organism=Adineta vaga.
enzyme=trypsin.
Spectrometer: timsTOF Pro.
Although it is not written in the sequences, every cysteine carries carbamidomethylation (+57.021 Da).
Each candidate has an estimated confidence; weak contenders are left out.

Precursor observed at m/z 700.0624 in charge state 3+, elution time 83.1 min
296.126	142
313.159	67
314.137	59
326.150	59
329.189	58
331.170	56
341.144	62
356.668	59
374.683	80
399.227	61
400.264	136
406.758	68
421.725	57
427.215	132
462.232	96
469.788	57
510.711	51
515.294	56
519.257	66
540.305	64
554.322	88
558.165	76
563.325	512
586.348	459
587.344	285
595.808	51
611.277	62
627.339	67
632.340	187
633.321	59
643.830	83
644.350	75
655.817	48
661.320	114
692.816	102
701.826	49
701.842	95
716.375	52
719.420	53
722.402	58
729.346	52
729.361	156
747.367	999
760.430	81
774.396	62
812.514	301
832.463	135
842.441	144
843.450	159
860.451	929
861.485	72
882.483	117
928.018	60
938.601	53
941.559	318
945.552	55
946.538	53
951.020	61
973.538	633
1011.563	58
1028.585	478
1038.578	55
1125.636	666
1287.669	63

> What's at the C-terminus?
Lysine [K].

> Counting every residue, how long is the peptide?
Peptide length = 18 residues.

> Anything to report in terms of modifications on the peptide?
No, there is none to report.

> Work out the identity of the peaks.
* 400.264 = y3
* 586.348 = y4
* 812.514 = y6
* 406.758 = y6 2+
* 941.559 = y7
* 1028.585 = y8
* 1125.636 = y9
* 563.325 = y9 2+
* 462.232 = b4
* 519.257 = b5
* 632.340 = b6
* 747.367 = b7
* 860.451 = b8
* 973.538 = b9
* 643.830 = b12 2+
* 928.018 = b16 2+
* 1011.563 = y8-NH3
* 554.322 = y9-H2O 2+
* 729.361 = b7-H2O
* 842.441 = b8-H2O
* 421.725 = b8-H2O 2+
* 296.126 = internal-PSE-H2O
* 314.137 = internal-PSE
* 399.227 = internal-GLDL
* 540.305 = internal-PSEIL

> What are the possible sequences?
KAFDGLDLIPSEILWRPK
How sure: 99%

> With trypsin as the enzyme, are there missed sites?
The number of missed sites is 1: after K1.

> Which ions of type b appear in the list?
b4, b5, b6, b7, b8, b9, b12 and b16.

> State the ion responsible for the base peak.
The signal at m/z 747.367 is annotated b7: the first 7 residues (KAFDGLD), charge 1+.